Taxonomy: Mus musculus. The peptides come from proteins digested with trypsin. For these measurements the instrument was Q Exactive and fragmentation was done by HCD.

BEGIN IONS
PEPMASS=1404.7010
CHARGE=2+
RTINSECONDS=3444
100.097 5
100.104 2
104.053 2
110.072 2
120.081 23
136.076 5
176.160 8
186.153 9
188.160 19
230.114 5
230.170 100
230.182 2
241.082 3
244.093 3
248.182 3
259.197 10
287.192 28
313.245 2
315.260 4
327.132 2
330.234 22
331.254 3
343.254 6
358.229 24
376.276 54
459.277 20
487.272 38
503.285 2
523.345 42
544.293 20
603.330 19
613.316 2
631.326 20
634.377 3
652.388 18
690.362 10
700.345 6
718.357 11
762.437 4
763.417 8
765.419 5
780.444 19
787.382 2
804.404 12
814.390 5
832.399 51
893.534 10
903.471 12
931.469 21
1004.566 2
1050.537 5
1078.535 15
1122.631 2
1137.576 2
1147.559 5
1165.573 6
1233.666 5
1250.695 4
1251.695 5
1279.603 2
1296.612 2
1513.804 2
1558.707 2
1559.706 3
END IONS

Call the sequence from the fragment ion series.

The 2+ precursor ion, m/z 1404.7010, has neutral mass 2807.387 Da.

Series: y; read from: C-terminus; start: water plus a proton (19.018):
y1 376.276: +357.258 = K(+229.16)
y2 523.345: +147.069 = F
y3 652.388: +129.043 = E
y4 780.444: +128.056 = Q
y5 893.534: +113.090 = L/I
y7 1122.631: +229.097 = a gap that could be Q + T
y8 1250.695: +128.064 = Q
Whole peptide (MH+) minus the last y ion: 1557.70 = a gap that this step does not resolve

Beginning at a proton (1.007), read the b ions from the N-terminus:
b1 287.192: +286.185 = G with the terminal +229.16
b2 358.229: +71.037 = A
b3 487.272: +129.043 = E
b4 544.293: +57.021 = G
b5 631.326: +87.033 = S
b6 718.357: +87.031 = S
b7 832.399: +114.042 = N
b8 931.469: +99.070 = V
b9 1078.535: +147.066 = F
b10 1165.573: +87.038 = S
b11 1296.612: +131.039 = M
b13 1558.707: +262.095 = a gap that could be D + F, or M + M

From these steps alone: [+229.1629]-GAEGSSNVFSM<262.095>Q<229.097>LQEFK[+229.1629]. Any L could be I.

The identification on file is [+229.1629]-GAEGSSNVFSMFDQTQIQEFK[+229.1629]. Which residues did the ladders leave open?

262.095: FD, 262.095 by calculation
229.097: TQ, 229.106 by calculation
Calculated mass 2807.384 Da; observed 2807.387 Da.

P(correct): 99%
Fragment annotation:
mz,ion
230.170,whole tag
376.276,y1
832.399,b7
523.345,y2
487.272,b3
287.192,b1
358.229,b2
120.081,immonium F
330.234,a2
931.469,b8
544.293,b4
459.277,a3
631.326,b5
780.444,y4
603.330,a5
652.388,y3
1078.535,b9
903.471,a8
804.404,a7
718.357,b6
893.534,y5
690.362,a6
259.197,a1
763.417,y4-17
1165.573,b10
700.345,b6-18
1233.666,y8-17
1050.537,a9
230.114,internal QT
1251.695,y8 M+1
814.390,b7-18
1147.559,b10-18
1250.695,y8
762.437,y4-18
1559.706,b13 M+1
634.377,y3-18
244.093,internal DQ
104.053,immonium M
1122.631,y7
613.316,b5-18
1137.576,a10
1558.707,b13
1004.566,y6-17
1296.612,b11